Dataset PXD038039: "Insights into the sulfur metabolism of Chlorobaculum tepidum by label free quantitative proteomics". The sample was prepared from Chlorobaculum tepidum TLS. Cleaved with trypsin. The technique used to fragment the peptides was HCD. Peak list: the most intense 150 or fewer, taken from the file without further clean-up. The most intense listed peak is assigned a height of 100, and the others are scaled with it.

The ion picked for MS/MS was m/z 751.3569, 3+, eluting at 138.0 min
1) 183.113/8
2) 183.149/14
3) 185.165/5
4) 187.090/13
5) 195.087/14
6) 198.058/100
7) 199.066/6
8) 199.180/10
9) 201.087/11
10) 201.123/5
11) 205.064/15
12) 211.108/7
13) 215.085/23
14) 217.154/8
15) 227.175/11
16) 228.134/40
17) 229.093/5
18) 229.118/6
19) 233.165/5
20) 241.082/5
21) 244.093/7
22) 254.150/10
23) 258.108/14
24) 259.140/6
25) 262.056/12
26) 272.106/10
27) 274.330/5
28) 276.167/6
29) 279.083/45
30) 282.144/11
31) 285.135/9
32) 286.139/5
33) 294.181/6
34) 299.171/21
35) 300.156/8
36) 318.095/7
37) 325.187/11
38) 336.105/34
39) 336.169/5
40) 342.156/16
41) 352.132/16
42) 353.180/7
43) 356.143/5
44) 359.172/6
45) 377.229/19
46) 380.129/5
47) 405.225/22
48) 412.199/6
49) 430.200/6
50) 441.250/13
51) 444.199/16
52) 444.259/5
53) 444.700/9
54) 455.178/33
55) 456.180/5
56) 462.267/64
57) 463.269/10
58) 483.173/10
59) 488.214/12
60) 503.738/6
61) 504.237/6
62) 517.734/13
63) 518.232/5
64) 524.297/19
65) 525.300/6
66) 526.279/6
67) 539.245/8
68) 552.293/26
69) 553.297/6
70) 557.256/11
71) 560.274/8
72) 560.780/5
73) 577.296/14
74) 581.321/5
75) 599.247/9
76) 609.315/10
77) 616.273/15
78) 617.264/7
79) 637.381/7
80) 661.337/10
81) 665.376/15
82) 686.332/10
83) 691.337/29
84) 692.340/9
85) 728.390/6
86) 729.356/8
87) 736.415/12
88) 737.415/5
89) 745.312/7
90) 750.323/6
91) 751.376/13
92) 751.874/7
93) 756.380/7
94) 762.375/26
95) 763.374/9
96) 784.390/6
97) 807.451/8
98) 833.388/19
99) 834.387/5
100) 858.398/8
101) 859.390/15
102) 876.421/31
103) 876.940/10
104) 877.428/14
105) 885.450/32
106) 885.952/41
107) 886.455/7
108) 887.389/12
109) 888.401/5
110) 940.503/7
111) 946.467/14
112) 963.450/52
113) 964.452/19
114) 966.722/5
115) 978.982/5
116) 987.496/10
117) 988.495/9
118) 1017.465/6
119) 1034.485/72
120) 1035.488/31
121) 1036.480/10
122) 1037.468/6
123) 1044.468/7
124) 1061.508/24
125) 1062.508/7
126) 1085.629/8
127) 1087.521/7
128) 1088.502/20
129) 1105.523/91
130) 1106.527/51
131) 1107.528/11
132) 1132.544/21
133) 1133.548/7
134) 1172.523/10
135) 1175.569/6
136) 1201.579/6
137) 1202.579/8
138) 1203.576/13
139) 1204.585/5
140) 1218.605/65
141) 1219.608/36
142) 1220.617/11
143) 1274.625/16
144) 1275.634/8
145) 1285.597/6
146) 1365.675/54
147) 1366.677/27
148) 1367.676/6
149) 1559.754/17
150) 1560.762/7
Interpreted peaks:
- y2, 276.167
- y4, 462.267
- y5, 577.296
- y6, 691.337
- y7, 762.375
- y8, 876.421
- y9, 963.450
- y10, 1034.485
- y11, 1105.523
- y12, 1218.605
- y13, 1365.675
- y15, 1559.754
- y17^2, 885.450
- y19^2, 987.496
- b2, 279.083
- b3, 336.105
- b4, 483.173
- b8, 887.389
- b8^2, 444.199
- b9^2, 517.734
- y2-NH3, 259.140
- y4-H2O, 444.259
- y8-H2O, 858.398
- y8-NH3, 859.390
- y8-NH3^2, 430.200
- y10-NH3, 1017.465
- y11-H2O, 1087.521
- y11-NH3, 1088.502
- y12-NH3, 1201.579
- y17-NH3^2, 876.940
- y19-NH3^2, 978.982
- b2-CH4SO, 215.085
- b3-CH4SO, 272.106
- b3-H2O, 318.095
- b7-CH4SO, 686.332
- a4, 455.178
- internal-VT-H2O, 183.113
- internal-GH, 195.087
- internal-VT, 201.123
- internal-M(+15.99)G, 205.064
- internal-HF, 285.135
- internal-GHF, 342.156
- internal-M(+15.99)GF, 352.132
- internal-PIGH, 405.225
- internal-PIGHF, 552.293
- internal-PIGHFI, 665.376
- b8^2+i, 444.700
- a4+i, 456.180
- y4+i, 463.269
- b9^2+i, 518.232
- internal-PIGHF+i, 553.297
- y6+i, 692.340
- y7+i, 763.374
- y8+i, 877.428
- y17^2+i, 885.952
- y17^2+2i, 886.455
- b8+i, 888.401
- y9+i, 964.452
- y10+i, 1035.488
- y11+i, 1106.527
- y11+2i, 1107.528
- y12-NH3+i, 1202.579
- y12+i, 1219.608
- y12+2i, 1220.617
- y13+i, 1366.677
- y13+2i, 1367.676
- y15+i, 1560.762
Rank 1: MM(+15.99)GFPIGHFIAASNANDSVTR
P(correct): 80%
Other possibilities: M(+15.99)MGFPIGHFIAASNANDSVTR [20%]
The doubt is over which residue is modified.
Protein match: Threonine synthase (thrC, Q8KAW6); Position in protein: 264-284